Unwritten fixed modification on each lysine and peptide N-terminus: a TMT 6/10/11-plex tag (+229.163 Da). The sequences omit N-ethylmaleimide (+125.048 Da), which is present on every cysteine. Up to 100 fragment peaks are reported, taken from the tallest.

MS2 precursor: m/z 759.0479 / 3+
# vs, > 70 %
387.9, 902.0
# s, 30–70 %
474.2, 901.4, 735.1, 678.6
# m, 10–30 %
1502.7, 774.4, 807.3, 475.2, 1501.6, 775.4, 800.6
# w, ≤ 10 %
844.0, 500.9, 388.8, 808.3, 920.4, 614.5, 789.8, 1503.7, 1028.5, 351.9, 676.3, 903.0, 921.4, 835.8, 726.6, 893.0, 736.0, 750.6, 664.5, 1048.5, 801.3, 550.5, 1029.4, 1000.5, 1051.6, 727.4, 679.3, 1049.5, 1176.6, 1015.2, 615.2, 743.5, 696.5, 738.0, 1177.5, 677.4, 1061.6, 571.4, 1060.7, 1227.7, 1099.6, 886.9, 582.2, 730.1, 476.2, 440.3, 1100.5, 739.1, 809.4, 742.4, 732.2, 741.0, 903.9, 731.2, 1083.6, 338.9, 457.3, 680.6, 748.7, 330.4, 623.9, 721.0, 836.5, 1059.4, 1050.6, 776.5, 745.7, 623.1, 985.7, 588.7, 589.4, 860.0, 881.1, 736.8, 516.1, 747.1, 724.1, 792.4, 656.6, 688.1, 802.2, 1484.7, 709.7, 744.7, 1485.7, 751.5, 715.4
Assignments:
m/z 474.2: y4
m/z 676.3: y6
m/z 807.3: y7
m/z 920.4: y8
m/z 1048.5: y9
m/z 1176.6: y10
m/z 588.7: y10^2
m/z 1501.6: y13
m/z 457.3: b2
m/z 774.4: b5
m/z 387.9: b5^2
m/z 1000.5: b7
m/z 500.9: b7^2
m/z 1099.6: b8
m/z 1227.7: b9
m/z 614.5: b9^2
m/z 678.6: b10^2
m/z 735.1: b11^2
m/z 800.6: b12^2
m/z 844.0: b13^2
m/z 901.4: b14^2
m/z 475.2: y4+i
m/z 677.4: y6+i
m/z 775.4: b5+i
m/z 808.3: y7+i
m/z 1049.5: y9+i
m/z 1177.5: y10+i
Peptide: RAMADPEVQQIMSDPAMR
Confidence: 0.99
Not ruled out: none
Modifications: only the fixed ones
Molecular formula: C91[13C]4H160N27[15N]O30S3
Mass error: +4.3 ppm
From protein: Stress-induced-phosphoprotein 1 (Stip1, Q60864)
Residues the ladder does not order: R1-A2, M3-D5, P6-E7, P15-R18

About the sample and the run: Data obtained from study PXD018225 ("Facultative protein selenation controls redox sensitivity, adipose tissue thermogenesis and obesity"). The sample is from Mus musculus. Tissue homogenized with TCEP and iodoacetamide or NEM alkylation, LysC/trypsin digestion, C18 SPE; nanoLC C18 180 min gradient, data-dependent MS/MS on Orbitrap (Fusion/Velos), some experiments with TMT SPS-MS3 quantitation. Proteins were proteolysed with trypsin. Spectra were acquired by CID fragmentation; the instrument was LTQ Orbitrap Velos. MS2 resolution: low (0.5 m/z tolerance).